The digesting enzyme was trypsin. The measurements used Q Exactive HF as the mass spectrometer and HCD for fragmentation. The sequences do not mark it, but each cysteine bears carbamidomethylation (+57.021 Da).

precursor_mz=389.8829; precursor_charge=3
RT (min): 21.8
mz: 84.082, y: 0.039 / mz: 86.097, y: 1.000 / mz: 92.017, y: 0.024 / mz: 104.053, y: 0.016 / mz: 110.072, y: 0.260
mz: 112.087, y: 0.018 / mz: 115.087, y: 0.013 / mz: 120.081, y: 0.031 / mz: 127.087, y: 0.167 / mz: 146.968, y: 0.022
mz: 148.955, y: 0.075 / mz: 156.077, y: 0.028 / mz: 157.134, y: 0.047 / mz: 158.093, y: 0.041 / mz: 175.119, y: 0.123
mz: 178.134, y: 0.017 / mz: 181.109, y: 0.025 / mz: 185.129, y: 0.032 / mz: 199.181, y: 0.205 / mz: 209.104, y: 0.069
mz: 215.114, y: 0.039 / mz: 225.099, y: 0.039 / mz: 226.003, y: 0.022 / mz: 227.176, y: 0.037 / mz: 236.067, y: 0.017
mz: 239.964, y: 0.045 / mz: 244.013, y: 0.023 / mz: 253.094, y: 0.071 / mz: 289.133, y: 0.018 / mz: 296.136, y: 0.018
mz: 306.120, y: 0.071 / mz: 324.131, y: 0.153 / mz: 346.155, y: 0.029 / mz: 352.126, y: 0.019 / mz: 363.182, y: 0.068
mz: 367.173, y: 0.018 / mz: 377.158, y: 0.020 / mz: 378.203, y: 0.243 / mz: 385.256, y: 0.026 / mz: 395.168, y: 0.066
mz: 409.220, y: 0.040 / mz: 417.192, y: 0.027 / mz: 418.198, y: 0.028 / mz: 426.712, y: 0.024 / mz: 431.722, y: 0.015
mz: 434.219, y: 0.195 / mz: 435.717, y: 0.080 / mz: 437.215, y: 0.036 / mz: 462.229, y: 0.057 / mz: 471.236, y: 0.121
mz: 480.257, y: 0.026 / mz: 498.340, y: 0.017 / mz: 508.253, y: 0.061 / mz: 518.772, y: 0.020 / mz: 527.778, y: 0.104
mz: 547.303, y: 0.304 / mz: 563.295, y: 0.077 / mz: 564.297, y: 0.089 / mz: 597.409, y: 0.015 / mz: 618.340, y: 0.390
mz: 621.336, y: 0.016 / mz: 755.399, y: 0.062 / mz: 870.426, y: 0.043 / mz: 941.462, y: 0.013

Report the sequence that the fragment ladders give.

Precursor at m/z 389.8829 and 3+, hence neutral mass 1166.627 Da.

y series (read from the C-terminus; start 19.018, water plus a proton):
y1 175.119: +156.101 = R
y3 363.182: +188.063 = a gap, perhaps G + M, or S + T
y4 434.219: +71.037 = A
y5 547.303: +113.084 = L/I
y6 618.340: +71.037 = A
y7 755.399: +137.059 = H
y8 870.426: +115.027 = D
y9 941.462: +71.036 = A
Final y -> MH+: 226.17 = maybe L/I + L/I

b-ion series, N-terminus onward, starting at 1.007 (a proton):
b2 227.176: +226.169 = maybe L/I + L/I
b ion 621.336: +394.160 = residues not identified by this step

Putting the steps together: <226.169>ADHALA<188.063>R. This is not a full sequence. L is written for L/I.

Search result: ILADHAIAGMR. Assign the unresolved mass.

226.169 = IL (calculated 226.168)
188.063 = GM (calculated 188.062)
The peptide's calculated mass is 1166.623 Da.

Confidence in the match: high, 99%
Annotated peaks: 86.097 [L/I immonium] | 104.053 [M immonium] | 110.072 [H immonium] | 112.087 [R-17 immonium] | 157.134 [int LA-28] | 158.093 [y1-17] | 175.119 [y1] | 181.109 [int HA-28] | 185.129 [int LA] | 199.181 [a2] | 209.104 [int HA] | 225.099 [int DH-28] | 227.176 [b2] | 253.094 [int DH] | 289.133 [y2-17] | 324.131 [int ADH] | 346.155 [y3-17] | 363.182 [y3] | 378.203 [y7^2+] | 395.168 [int ADHA] | 417.192 [y4-17] | 426.712 [y8-18^2+] | 434.219 [y4] | 435.717 [y8^2+] | 437.215 [int LADH] | 462.229 [y9-18^2+] | 471.236 [y9^2+] | 518.772 [y10-18^2+] | 527.778 [y10^2+] | 547.303 [y5] | 618.340 [y6] | 621.336 [b6] | 755.399 [y7] | 870.426 [y8] | 941.462 [y9]